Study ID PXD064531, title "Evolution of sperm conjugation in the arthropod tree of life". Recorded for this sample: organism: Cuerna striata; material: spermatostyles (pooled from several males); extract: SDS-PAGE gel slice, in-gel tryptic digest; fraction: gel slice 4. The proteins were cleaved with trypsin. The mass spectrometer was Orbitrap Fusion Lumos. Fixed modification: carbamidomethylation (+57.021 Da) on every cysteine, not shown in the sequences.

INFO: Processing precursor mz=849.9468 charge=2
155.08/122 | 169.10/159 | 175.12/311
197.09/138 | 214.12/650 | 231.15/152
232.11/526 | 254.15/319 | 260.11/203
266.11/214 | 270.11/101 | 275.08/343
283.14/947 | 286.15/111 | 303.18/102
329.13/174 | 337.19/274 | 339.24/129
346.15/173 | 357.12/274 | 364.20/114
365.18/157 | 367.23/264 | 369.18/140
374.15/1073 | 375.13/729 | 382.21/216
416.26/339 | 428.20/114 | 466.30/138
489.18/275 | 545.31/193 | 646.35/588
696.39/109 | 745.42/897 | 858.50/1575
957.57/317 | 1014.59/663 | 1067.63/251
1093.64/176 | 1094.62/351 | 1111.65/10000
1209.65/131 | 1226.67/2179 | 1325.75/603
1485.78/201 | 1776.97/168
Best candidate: VNCVDPGVIVTELQR
How sure: 99%
Lower-ranked matches: -
Calculated monoisotopic mass: 1697.8771 Da
Intensity explained: 88%
Bond coverage: 13 of 14
Observed mass: 1697.879 Da
Residues whose order the peaks leave open: V1-N2
Fragment annotation: 155.08 = int(PG), 175.12 = y1, 197.09 = b2-17, 214.12 = b2, 232.11 = int(CV-28), 254.15 = int(PGV), 260.11 = int(CV), 270.11 = int(DPG), 275.08 = int(NC), 286.15 = y2-17, 303.18 = y2, 346.15 = a3, 357.12 = b3-17, 367.23 = int(PGVI), 369.18 = int(VDPG), 374.15 = b3, 375.13 = int(CVD), 416.26 = y3, 466.30 = int(PGVIV), 489.18 = int(NCVD), 545.31 = y4, 646.35 = y5, 745.42 = y6, 858.50 = y7, 957.57 = y8, 1014.59 = y9, 1093.64 = y10-18, 1094.62 = y10-17, 1111.65 = y10, 1209.65 = y11-17, 1226.67 = y11, 1325.75 = y12, 1485.78 = y13